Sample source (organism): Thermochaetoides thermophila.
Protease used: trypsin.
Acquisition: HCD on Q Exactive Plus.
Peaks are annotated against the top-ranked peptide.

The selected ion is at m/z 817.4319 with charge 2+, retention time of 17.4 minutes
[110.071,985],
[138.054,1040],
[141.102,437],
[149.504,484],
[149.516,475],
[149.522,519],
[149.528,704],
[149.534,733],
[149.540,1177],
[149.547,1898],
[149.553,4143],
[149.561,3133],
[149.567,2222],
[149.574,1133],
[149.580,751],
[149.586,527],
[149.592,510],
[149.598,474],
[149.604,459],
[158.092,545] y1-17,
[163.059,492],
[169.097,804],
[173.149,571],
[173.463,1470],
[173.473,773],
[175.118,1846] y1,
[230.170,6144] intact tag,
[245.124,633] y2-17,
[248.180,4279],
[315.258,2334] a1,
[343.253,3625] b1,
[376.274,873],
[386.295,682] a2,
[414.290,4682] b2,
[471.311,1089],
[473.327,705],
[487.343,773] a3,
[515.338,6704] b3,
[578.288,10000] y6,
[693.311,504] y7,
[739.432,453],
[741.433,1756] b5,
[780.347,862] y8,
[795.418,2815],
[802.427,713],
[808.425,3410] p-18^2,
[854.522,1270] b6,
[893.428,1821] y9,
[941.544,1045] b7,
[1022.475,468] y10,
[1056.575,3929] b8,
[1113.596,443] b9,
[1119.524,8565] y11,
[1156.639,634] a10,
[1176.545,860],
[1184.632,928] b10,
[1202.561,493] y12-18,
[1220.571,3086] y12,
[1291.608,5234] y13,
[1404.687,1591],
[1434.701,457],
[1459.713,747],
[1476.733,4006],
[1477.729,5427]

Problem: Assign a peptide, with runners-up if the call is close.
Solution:
* (tmt)-LATPELSDGASTSR, 0.99